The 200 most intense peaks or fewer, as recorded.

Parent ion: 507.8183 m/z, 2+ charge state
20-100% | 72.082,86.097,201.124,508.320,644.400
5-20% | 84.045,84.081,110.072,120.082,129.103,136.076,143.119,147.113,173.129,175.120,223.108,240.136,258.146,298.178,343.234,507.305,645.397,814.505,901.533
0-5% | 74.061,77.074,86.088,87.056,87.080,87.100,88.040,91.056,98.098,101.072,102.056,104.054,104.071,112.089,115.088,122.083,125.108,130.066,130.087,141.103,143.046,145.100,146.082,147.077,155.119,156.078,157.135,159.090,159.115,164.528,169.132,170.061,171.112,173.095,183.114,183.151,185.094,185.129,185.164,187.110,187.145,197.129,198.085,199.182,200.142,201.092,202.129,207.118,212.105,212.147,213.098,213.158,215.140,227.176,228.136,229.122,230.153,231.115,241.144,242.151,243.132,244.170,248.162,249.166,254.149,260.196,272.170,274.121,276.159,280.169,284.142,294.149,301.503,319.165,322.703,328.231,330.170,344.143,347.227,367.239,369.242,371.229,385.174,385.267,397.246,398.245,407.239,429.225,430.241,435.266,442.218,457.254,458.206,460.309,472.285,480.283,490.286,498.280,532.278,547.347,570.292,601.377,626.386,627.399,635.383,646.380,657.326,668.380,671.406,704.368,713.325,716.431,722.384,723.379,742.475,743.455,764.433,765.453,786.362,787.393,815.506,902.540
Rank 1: LSGLPSLVTK
Conf.: high
Modifications: none; Molecular formula: C46H83N11O14; Theoretical neutral mass: 1013.6121 Da; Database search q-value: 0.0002; Species: Homo sapiens; Order not fixed by the main ion series: none
Peak assignments:
y1 147.113
y2 248.162
y3 347.227
y4 460.309
y5 547.347
y6 644.400
y6 2+ 322.703
y8 814.505
y9 901.533
b2 201.124
b3 258.146
b4 371.229
y1-H2O 129.103
y1-NH3 130.087
y6-H2O 626.386
b2-H2O 183.114
b3-H2O 240.136
a2 173.129
a3 230.153
a4 343.234
internal-GL-CO 143.119
internal-GL 171.112
internal-PS 185.094
internal-LV-CO 185.164
internal-LV 213.158
internal-LPS 298.178
internal-PSLV 397.246
imm(V) 72.082
imm(T) 74.061
imm(K-NH3) 84.081
imm(L/I) 86.097
imm(L/I) iso1 87.100
b2 iso1 202.129
y2 iso1 249.166
internal-PSLV iso1 398.245
y8 iso1 815.506
y9 iso1 902.540

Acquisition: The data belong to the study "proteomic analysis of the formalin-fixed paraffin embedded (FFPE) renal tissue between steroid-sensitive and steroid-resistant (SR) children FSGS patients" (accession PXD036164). The sample was sourced from Homo sapiens. The peptides come from proteins digested with trypsin. The instrument was Q Exactive HF, and the fragmentation method was HCD.